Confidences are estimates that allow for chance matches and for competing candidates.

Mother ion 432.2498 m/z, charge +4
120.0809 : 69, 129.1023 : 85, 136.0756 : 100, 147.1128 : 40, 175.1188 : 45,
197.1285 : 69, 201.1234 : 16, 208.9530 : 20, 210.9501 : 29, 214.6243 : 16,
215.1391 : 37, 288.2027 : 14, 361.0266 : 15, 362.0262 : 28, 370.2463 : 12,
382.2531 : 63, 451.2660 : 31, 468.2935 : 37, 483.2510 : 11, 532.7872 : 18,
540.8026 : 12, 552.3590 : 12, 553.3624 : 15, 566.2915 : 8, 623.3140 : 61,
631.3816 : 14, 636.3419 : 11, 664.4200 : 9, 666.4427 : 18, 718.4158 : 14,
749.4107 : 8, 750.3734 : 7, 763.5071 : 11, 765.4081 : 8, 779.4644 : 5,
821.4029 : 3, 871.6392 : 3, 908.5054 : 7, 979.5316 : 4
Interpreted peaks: 136.08 immonium Y; 129.10 y1-H2O; 147.11 y1; 540.80 y9²⁺; 370.25 b3; 908.51 y7; 779.46 y6; 979.53 y8
Suggested sequence: LKQIYTAEEKYVLK
Match confidence: 0.90
Other contenders: none close
Theoretical neutral mass: 1724.9713 Da | Error: -0.7 ppm | Matched intensity: 27% | Cleavages seen: 6 of 13 | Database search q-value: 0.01 | Protein match: Structural maintenance of chromosomes protein 5 (Smc5, Q8CG46) | Protein's organism: Mus musculus | Observed mass: 1724.970 Da

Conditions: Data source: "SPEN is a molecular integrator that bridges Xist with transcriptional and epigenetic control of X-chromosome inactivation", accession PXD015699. Organism: Mus musculus. Recorded for this sample: material: nuclear extract; extract: GFP-trap immunoprecipitate. The digest was prepared with trypsin. Recorded with HCD fragmentation (instrument: Q Exactive HF-X).